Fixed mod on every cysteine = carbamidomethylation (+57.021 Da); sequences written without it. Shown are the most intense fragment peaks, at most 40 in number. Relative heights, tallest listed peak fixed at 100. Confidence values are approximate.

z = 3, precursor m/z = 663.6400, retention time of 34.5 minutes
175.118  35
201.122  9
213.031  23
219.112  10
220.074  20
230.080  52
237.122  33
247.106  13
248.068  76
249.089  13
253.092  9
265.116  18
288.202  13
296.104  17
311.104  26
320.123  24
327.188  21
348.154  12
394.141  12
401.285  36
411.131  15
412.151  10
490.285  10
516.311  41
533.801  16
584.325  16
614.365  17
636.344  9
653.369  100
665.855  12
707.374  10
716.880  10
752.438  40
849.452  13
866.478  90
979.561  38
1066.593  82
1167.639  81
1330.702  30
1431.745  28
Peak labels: 653.369 y5, 866.478 y7, 1066.593 y9, 1167.639 y10, 248.068 b2, 516.311 y4, 752.438 y6, 979.561 y8, 401.285 y3, 175.118 y1, 237.122 internal-TY-CO, 1330.702 y11, 1431.745 y12, 311.104 internal-YM(+15.99), 327.188 y5²⁺, 220.074 a2, 265.116 internal-TY, 584.325 y10²⁺, 533.801 y9²⁺, 411.131 b3, 288.202 y2, 249.089 internal-M(+15.99)T, 247.106 internal-TY-H2O, 849.452 y7-NH3, 394.141 internal-YM(+15.99)T-H2O, 665.855 y11²⁺, 412.151 internal-YM(+15.99)T, 707.374 y12-H2O²⁺, 490.285 y8²⁺, 636.344 y5-NH3, 253.092 internal-HD, 201.122 internal-SL
Candidates, best first:
1. SCYM(+15.99)TYTSLNVHDILR (prob. 99%)
Molecular formula: C85H133N23O28S2; Mass error: -7.5 ppm; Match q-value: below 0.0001; Source protein: tRNA uridine 5-carboxymethylaminomethyl modification enzyme MnmG (mnmG, A5FL86); Protein positions: 240-255; Protein's organism: Flavobacterium johnsoniae; Order not shown by the fragments: S1-C2

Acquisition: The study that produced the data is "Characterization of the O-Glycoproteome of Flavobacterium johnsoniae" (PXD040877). Sample source (organism): Flavobacterium johnsoniae UW101. Recorded for this sample: strain: UW101; material: soluble fraction; extract: SDS-PAGE gel bands, trypsin digest. Enzyme: trypsin. MS instrument: Orbitrap Fusion Lumos.